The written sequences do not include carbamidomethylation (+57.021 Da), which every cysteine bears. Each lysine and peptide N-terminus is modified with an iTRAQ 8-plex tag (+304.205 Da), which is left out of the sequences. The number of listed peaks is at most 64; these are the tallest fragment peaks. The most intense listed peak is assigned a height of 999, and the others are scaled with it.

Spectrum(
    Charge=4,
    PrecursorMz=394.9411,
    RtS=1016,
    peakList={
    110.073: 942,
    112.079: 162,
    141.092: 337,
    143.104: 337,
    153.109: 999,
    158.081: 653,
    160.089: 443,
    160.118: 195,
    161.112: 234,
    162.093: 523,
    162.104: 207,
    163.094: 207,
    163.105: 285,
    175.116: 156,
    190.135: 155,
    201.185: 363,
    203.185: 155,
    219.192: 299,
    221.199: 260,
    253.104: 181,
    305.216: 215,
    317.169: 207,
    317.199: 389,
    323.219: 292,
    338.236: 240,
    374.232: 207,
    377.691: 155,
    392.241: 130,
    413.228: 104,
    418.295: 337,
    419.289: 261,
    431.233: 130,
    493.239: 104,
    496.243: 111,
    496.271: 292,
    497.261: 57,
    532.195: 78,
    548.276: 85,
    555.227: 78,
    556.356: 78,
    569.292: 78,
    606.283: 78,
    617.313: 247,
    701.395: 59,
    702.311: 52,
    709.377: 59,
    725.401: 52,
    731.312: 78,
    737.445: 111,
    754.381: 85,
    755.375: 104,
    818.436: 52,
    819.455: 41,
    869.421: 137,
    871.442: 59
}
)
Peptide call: SANMDHWQQR
Reliability: 95%
Formula: C59[13C]7H101N22[15N]O20S | Share of listed intensity explained: 15% | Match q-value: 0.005 | Protein: Hyaluronan mediated motility receptor (HMMR, A0ABI7WVI6) | Species: Felis catus | Precursor neutral mass: 1575.735 Da | Residues whose order the peaks leave open: A2-D5
Fragment matches: 110.07 (imm H); 175.12 (y1); 377.69 (y5(2+)); 392.24 (b1); 431.23 (y3); 617.31 (y4); 754.38 (y5)

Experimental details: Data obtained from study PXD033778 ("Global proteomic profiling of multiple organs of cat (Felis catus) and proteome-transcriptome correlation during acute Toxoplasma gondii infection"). Sample from Felis catus. The sample: time: 7 days post-infection. Digestion enzyme: trypsin. The peptides were measured on TripleTOF 5600.